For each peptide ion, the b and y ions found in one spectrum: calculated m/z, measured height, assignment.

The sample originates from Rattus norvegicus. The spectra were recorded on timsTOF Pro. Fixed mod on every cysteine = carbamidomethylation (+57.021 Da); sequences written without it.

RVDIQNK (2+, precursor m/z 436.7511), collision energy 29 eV
- 726.389 (21) (b6);
- 716.394 (6) (y6);
- 617.325 (13) (y5);
- 612.346 (100) (b5);
- 502.298 (12) (y4);
- 484.288 (62) (b4);
- 389.214 (19) (y3);
- 371.204 (57) (b3);
- 261.156 (39) (y2)

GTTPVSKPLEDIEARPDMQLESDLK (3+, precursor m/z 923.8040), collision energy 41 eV
- 1312.150 (48) (b24 2+);
- 1255.608 (22) (b23 2+);
- 1207.118 (21) (y21 2+);
- 1175.561 (39) (y10);
- 1154.578 (38) (b21 2+);
- 1114.067 (46) (y19 2+);
- 1050.020 (87) (y18 2+);
- 1033.515 (29) (b19 2+);
- 903.965 (88) (b17 2+);
- 822.917 (58) (y14 2+);
- 701.853 (100) (y12 2+);
- 671.372 (23) (b7);
- 591.298 (42) (y5);
- 543.277 (43) (b6);
- 462.256 (62) (y4);
- 260.197 (53) (y2)

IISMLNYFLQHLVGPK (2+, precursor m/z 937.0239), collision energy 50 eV
- 1315.716 (59) (y11);
- 1201.673 (11) (y10);
- 891.541 (46) (y8);
- 835.438 (62) (b7);
- 672.375 (100) (b6);
- 314.207 (27) (b3)

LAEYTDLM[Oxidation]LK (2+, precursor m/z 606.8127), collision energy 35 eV
- 1099.534 (46) (y9);
- 1028.497 (13) (y8);
- 953.428 (14) (b8);
- 899.454 (17) (y7);
- 736.391 (100) (y6);
- 635.343 (38) (y5);
- 520.316 (17) (y4);
- 407.232 (33) (y3);
- 314.171 (28) (b3)

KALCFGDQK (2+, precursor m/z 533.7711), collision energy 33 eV
- 938.440 (45) (y8);
- 920.429 (32) (b8);
- 867.403 (45) (y7);
- 792.371 (21) (b7);
- 754.319 (47) (y6);
- 677.344 (24) (b6);
- 620.323 (24) (b5);
- 594.288 (28) (y5);
- 473.254 (48) (b4);
- 447.220 (100) (y4);
- 390.198 (37) (y3);
- 313.223 (21) (b3);
- 275.171 (19) (y2);
- 200.139 (41) (b2)

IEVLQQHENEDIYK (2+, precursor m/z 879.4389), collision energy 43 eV
- 1335.618 (23) (b11);
- 1220.591 (27) (b10);
- 1175.533 (48) (y9);
- 1091.548 (57) (b9);
- 1047.474 (67) (y8);
- 977.505 (44) (b8);
- 910.415 (55) (y7);
- 848.462 (46) (b7);
- 781.373 (72) (y6);
- 711.404 (65) (b6);
- 583.345 (57) (b5);
- 538.287 (100) (y4);
- 455.286 (72) (b4);
- 423.260 (12) (y3);
- 342.202 (49) (b3);
- 310.176 (47) (y2)

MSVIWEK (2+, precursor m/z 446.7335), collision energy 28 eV
- 761.419 (95) (y6);
- 674.387 (100) (y5);
- 617.312 (49) (b5);
- 575.319 (75) (y4);
- 462.235 (66) (y3);
- 431.232 (92) (b4);
- 276.155 (86) (y2)

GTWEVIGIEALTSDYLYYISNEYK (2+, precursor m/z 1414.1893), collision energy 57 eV
- 1658.758 (11) (y13);
- 1557.711 (30) (y12);
- 1472.727 (48) (b14);
- 1270.668 (55) (b12);
- 1169.620 (57) (b11);
- 1079.504 (38) (y8);
- 1056.536 (77) (b10);
- 985.499 (40) (b9);
- 916.441 (43) (y7);
- 856.456 (53) (b8);
- 753.378 (69) (y6);
- 743.372 (79) (b7);
- 640.294 (100) (y5);
- 553.262 (55) (y4);
- 439.219 (22) (y3);
- 310.176 (65) (y2)

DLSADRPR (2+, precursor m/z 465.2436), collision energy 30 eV
- 755.368 (56) (b7);
- 701.369 (84) (y6);
- 658.315 (73) (b6);
- 614.337 (42) (y5);
- 543.300 (100) (y4);
- 428.273 (91) (y3);
- 229.118 (81) (b2)

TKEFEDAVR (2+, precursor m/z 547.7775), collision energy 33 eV
- 865.405 (100) (y7);
- 736.362 (58) (y6);
- 589.294 (50) (y5);
- 506.261 (12) (b4);
- 460.251 (30) (y4);
- 359.193 (43) (b3);
- 345.224 (32) (y3)

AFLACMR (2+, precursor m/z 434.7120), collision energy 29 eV
- 797.380 (74) (y6);
- 650.311 (81) (y5);
- 537.227 (100) (y4);
- 466.190 (62) (y3);
- 306.159 (40) (y2)

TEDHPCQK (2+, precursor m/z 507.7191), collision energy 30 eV
- 913.383 (34) (y7);
- 784.341 (20) (y6);
- 740.267 (14) (b6);
- 669.314 (14) (y5);
- 532.255 (100) (y4);
- 435.202 (23) (y3)

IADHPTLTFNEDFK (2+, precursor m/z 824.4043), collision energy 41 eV
- 1354.627 (27) (b12);
- 1239.600 (34) (b11);
- 1211.594 (100) (y10);
- 900.410 (24) (y7);
- 799.362 (60) (y6);
- 635.315 (29) (b6);
- 437.214 (68) (b4);
- 409.208 (83) (y3)